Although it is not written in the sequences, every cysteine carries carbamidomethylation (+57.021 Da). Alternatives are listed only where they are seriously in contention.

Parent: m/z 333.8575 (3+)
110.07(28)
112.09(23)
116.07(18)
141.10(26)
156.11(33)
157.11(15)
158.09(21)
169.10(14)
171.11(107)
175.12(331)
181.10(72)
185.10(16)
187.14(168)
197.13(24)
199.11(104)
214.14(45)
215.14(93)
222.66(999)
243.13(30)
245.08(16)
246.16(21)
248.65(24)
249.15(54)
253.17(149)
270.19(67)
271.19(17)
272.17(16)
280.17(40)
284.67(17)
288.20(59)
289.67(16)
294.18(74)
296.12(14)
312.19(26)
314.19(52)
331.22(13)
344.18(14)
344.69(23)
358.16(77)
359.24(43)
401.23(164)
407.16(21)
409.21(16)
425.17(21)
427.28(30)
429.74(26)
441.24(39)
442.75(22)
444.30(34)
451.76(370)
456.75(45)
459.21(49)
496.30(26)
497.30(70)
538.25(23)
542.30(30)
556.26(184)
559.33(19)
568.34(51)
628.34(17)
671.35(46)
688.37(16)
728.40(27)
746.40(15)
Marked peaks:
112.09 imm. R-NH3
157.11 y1-H2O
158.09 y1-NH3
171.11 a2
175.12 y1
181.10 b2-H2O
187.14 int TL-CO
197.13 int TL-H2O
199.11 b2
214.14 y3-NH3(2+)
215.14 int TL
222.66 y3(2+)
243.13 int LE
245.08 int ED
270.19 int IR
280.17 y4(2+)
294.18 b3-H2O
312.19 b3
314.19 y2-NH3
331.22 y2
344.18 int TLE
344.69 y5(2+)
358.16 int LED
401.23 y6(2+)
427.28 y3-NH3
441.24 b4
442.75 y7-H2O(2+)
444.30 y3
451.76 y7(2+)
459.21 int TLED
538.25 b5-H2O
542.30 y4-NH3
556.26 b5
559.33 y4
671.35 y5-NH3
688.37 y5
Best hit: PTLEDIRR (very high)
Formula: C42H74N14O14
Error: -0.2 ppm
Protein: dCTP pyrophosphatase 1 (DCTPP1, Q9H773)
Location: 29-36
Organism: Homo sapiens
Measured neutral mass: 998.551 Da
Stretches of unproven order: none

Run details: The sample material stems from Homo sapiens. Method used for fragmentation: HCD.